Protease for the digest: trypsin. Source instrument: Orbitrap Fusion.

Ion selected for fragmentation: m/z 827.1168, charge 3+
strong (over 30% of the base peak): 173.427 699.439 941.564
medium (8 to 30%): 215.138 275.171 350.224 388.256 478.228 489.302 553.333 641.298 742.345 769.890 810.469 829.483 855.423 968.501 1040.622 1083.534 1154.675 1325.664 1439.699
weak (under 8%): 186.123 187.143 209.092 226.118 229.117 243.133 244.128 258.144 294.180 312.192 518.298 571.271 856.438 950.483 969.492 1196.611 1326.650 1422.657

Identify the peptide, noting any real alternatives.
DKYAYTLLDLENVLEPITLQK (very strong, 99%)

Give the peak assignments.
| m/z | ion |
|---|---|
| 275.17 | y2 |
| 388.26 | y3 |
| 489.30 | y4 |
| 699.44 | y6 |
| 350.22 | y6(2+) |
| 941.56 | y8 |
| 1040.62 | y9 |
| 1154.68 | y10 |
| 244.13 | b2 |
| 478.23 | b4 |
| 641.30 | b5 |
| 742.35 | b6 |
| 855.42 | b7 |
| 968.50 | b8 |
| 1083.53 | b9 |
| 1196.61 | b10 |
| 1325.66 | b11 |
| 1439.70 | b12 |
| 769.89 | b13(2+) |
| 258.14 | y2-NH3 |
| 810.47 | y7-H2O |
| 226.12 | b2-H2O |
| 187.14 | internal-TL-CO |
| 215.14 | internal-TL |
| 229.12 | internal-LD |
| 243.13 | internal-LE |
| 294.18 | internal-PIT-H2O |
| 312.19 | internal-PIT |
| 553.33 | internal-PITLQ |

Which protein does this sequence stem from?
D-3-phosphoglycerate dehydrogenase (pdxB, C0CZM8, [Clostridium] asparagiforme), residues 353 to 373.

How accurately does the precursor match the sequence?
The error is +1.1 ppm, given a calculated m/z of 827.1159.